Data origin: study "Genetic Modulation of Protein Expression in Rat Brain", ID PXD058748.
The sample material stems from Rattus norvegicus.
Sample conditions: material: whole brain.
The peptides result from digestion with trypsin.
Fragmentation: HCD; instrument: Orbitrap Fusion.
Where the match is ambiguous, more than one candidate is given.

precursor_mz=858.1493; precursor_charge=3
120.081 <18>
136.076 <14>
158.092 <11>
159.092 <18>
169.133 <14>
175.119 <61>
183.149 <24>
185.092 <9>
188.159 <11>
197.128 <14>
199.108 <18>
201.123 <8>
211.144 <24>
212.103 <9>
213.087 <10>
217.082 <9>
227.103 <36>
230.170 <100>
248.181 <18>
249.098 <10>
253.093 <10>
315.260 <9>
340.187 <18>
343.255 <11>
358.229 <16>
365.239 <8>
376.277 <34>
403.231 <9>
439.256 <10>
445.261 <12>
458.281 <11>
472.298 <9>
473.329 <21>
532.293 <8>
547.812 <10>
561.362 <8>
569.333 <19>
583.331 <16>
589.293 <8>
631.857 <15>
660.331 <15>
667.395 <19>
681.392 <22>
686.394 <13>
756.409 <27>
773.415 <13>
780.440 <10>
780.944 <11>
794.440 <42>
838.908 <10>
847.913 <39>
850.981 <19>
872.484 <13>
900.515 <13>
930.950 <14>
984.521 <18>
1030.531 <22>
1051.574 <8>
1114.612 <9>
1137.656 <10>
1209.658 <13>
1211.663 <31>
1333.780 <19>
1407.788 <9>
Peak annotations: y1 = 175.119; y3 = 403.231; y5 = 589.293; y6 = 660.331; y7 = 773.415; y8 = 872.484; y10 = 1114.612; y11 = 1211.663; y13 = 1407.788; b1 = 343.255; b2 = 472.298; b9(2+) = 547.812; b10(2+) = 583.331; b11(2+) = 631.857; b12(2+) = 681.392; b14(2+) = 794.440; b15(2+) = 850.981; b16(2+) = 900.515; y1-NH3 = 158.092; a1 = 315.260; int(GPG) = 212.103; int(PEL) = 340.187; int(VPEL) = 439.256; tag ion = 230.170
Plausible peptides:
1. [+229.1629]-LETRPGPGGAPVPELVIAGELDR (confident)
Molecular formula: C111[13C]4H191N30[15N]O35
Calculated mass: 2571.4223 Da
Precursor error: +1.4 ppm
Bonds covered: 14 of 22
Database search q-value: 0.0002
Protein's organism: Rattus norvegicus
Measured neutral mass: 2571.426 Da
Residues the ladder does not order: T3-G9, G19-E20, L21-D22